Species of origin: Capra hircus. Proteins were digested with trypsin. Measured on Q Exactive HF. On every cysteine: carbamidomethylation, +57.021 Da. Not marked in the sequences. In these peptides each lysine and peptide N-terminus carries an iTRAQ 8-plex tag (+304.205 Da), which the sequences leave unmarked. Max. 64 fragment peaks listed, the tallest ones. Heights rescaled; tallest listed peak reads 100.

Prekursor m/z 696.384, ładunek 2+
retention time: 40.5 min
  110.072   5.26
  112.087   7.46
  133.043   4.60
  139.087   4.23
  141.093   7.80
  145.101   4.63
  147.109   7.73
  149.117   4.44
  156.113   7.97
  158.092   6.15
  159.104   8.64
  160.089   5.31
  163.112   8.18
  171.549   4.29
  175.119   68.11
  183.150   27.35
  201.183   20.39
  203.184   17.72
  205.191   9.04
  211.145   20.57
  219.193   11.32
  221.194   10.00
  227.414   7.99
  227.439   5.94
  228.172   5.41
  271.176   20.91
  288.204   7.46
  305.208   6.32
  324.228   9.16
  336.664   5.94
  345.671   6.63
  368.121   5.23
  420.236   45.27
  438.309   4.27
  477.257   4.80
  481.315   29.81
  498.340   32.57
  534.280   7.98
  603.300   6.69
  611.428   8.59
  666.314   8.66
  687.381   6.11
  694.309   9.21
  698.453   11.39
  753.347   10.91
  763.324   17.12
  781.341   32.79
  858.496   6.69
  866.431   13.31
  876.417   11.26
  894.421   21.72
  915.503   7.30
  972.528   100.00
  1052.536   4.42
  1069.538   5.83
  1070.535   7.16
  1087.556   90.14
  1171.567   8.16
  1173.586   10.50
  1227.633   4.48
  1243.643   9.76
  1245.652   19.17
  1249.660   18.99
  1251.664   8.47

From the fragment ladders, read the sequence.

The precursor has m/z 696.384 and charge 2+, which gives a neutral mass of 1390.753 Da.

Stepping through the y ions from the C-terminus, beginning from water plus a proton (19.018):
y1 175.119: +156.101 = R
y2 288.204: +113.085 = L/I
y4 498.340: +210.136 = possibly L/I + P
y5 611.428: +113.088 = L/I
y6 698.453: +87.025 = S
y7 858.496: +160.043 = C(+57.02)
y8 915.503: +57.007 = G
y9 972.528: +57.025 = G
Beyond the last y ion, up to the whole peptide (MH+): 419.23 = D with the terminal +304.21

Here is the b series, read from the N-terminus and starting from a proton (1.007):
b1 420.236: +419.229 = D with the terminal +304.21
b2 477.257: +57.021 = G
b3 534.280: +57.023 = G
b4 694.309: +160.029 = C(+57.02)
b5 781.341: +87.032 = S
b6 894.421: +113.080 = L/I

Putting the steps together: DGGCSL[210.136 Da]LR. This is not a full sequence. Any L could be I.

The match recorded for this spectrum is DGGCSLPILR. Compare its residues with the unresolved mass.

210.136 Da is PI, whose residues add up to 210.137.
Its calculated mass is 1390.755 Da, and the precursor gives 1390.753.

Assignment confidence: 0.99
Peaks accounted for:
- 112.087: immonium R-NH3
- 133.043: immonium C(cam)
- 158.092: y1-NH3
- 175.119: y1
- 183.150: internal LP-CO
- 211.145: internal LP
- 271.176: y2-NH3
- 288.204: y2
- 324.228: internal LPI
- 420.236: b1
- 477.257: b2
- 481.315: y4-NH3
- 498.340: y4
- 534.280: b3
- 611.428: y5
- 666.314: a4
- 687.381: precursor-H2O^2
- 694.309: b4
- 698.453: y6
- 753.347: a5
- 763.324: b5-H2O
- 781.341: b5
- 858.496: y7
- 866.431: a6
- 876.417: b6-H2O
- 894.421: b6
- 915.503: y8
- 972.528: y9